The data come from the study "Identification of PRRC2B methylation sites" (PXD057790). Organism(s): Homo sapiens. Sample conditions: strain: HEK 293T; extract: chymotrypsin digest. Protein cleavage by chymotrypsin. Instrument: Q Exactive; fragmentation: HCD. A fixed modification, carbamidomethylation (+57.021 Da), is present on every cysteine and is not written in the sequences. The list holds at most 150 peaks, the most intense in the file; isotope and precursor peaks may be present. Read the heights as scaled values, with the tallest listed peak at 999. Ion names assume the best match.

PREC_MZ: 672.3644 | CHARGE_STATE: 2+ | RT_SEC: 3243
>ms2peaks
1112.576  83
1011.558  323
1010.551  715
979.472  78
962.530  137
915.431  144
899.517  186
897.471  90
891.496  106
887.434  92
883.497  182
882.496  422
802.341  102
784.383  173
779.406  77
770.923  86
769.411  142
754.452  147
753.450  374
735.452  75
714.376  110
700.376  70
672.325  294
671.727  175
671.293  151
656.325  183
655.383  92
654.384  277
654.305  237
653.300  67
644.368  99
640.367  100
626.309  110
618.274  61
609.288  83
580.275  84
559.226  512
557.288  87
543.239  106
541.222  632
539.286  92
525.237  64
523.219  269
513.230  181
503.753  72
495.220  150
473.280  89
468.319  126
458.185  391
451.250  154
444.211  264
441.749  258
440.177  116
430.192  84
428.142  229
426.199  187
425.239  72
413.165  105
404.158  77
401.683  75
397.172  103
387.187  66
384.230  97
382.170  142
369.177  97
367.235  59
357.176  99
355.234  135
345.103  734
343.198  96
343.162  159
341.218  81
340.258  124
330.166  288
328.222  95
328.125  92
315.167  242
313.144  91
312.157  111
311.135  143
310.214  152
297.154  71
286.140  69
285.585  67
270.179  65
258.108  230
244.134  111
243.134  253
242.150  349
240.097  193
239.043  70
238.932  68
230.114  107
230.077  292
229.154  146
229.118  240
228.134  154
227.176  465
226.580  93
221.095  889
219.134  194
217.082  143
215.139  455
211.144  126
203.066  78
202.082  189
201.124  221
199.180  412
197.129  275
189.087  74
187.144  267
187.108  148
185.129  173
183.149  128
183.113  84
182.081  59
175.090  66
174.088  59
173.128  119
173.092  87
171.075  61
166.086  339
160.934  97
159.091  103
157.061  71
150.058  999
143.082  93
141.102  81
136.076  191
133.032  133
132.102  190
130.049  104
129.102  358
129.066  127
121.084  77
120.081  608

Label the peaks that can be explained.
{"150.058": "y1", "199.180": "a2", "221.095": "y2", "227.176": "b2", "286.140": "internal-GEV", "340.258": "b3", "355.234": "internal-ILQ", "357.176": "internal-VEQ", "468.319": "b4", "654.384": "b6", "655.383": "b6 13C", "753.450": "b7", "754.452": "b7 13C", "882.496": "b8", "883.497": "b8 13C", "1010.551": "b9", "1011.558": "b9 13C"}

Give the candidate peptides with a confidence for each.
LILQGEVEQIAM
Assignment confidence: 99%